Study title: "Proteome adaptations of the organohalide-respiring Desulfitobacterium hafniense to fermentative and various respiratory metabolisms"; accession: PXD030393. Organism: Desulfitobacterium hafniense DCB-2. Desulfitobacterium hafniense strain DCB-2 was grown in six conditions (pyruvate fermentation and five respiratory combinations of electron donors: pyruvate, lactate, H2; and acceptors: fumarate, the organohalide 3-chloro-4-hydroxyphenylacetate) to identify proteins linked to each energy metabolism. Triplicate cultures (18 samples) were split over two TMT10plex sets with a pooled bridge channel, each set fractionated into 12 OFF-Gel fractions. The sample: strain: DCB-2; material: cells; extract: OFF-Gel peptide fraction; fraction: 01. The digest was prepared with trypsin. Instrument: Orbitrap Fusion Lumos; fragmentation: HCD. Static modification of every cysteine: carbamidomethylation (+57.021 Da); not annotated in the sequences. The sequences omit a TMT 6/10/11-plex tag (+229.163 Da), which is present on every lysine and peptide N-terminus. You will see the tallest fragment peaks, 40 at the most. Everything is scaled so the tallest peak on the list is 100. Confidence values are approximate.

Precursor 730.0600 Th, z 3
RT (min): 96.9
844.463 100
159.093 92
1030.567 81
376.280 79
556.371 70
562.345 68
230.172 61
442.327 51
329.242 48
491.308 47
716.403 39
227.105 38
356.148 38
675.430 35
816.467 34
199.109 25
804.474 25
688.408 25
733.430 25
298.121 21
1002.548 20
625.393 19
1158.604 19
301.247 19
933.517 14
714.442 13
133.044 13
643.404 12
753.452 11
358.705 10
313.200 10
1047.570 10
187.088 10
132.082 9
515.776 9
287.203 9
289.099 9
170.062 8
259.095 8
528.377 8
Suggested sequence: VLNCQWQPEELADK
Match probability: 99%
Next best: none
Modified residues: only the fixed ones
Elemental formula: C91[13C]8H156N22[15N]2O29S
Calculated monoisotopic mass: 2187.1400 Da
Error: +8.3 ppm
Matched intensity: 84%
Bond coverage: 12 of 13
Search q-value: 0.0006
Source protein: Pyruvate:ferredoxin oxidoreductase (Dhaf_0054, B8FY18)
Protein positions: 509-522
Observed mass: 2187.158 Da
Ions assigned:
844.463  b5
159.093  W immonium
1030.567  y7
376.280  y1
556.371  b3
562.345  y3
230.172  whole tag
442.327  b2
329.242  b1
491.308  y2
716.403  b4
227.105  int PE
356.148  int PEE
675.430  y4
816.467  a5
199.109  int PE-CO
804.474  y5
688.408  a4
1158.604  b7
301.247  a1
933.517  y6
133.044  C(cam) immonium
289.099  int CQ
259.095  int EE
528.377  a3